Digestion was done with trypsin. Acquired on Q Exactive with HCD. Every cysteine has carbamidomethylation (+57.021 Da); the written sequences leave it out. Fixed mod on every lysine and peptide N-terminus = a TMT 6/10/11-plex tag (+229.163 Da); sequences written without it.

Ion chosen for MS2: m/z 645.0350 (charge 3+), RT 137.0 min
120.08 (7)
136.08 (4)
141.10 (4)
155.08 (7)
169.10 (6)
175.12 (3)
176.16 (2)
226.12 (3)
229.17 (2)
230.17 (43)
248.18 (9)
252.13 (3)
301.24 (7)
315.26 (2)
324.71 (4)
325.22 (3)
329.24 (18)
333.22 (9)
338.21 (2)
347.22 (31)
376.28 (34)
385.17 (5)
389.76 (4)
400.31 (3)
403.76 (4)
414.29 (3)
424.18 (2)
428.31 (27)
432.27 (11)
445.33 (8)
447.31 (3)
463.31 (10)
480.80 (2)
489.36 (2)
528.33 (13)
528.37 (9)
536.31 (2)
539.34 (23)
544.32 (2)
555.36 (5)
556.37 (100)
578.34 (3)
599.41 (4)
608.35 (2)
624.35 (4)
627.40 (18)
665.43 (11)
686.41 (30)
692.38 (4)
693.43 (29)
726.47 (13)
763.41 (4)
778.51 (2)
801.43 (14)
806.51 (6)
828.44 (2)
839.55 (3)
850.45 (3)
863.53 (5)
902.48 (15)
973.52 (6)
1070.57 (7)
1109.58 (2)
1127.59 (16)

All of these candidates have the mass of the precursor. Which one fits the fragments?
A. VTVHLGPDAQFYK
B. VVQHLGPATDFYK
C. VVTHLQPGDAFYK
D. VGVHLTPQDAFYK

Answer: B, VVQHLGPATDFYK. b and y ions matched to peaks: 5 for A, 19 for B, 6 for C and 5 for D.

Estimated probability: 99%
Annotation:
* 556.37 = b3
* 230.17 = cleaved tag
* 376.28 = y1
* 347.22 = b4^2+
* 686.41 = y3
* 693.43 = b4
* 428.31 = b2
* 539.34 = y2
* 329.24 = b1
* 1127.59 = y8
* 902.48 = y5
* 801.43 = y4
* 432.27 = b6^2+
* 665.43 = a4
* 528.37 = a3
* 1070.57 = y7
* 155.08 = int GP
* 301.24 = a1
* 120.08 = immonium F
* 169.10 = int PA
* 973.52 = y6
* 806.51 = b5
* 863.53 = b6
* 385.17 = int PATD
* 136.08 = immonium Y
* 141.10 = int PA-28
* 403.76 = b5^2+
* 624.35 = b10^2+
* 400.31 = a2
* 226.12 = int GPA
* 1109.58 = y8-18
* 480.80 = b7^2+
* 338.21 = b4-18^2+
* 778.51 = a5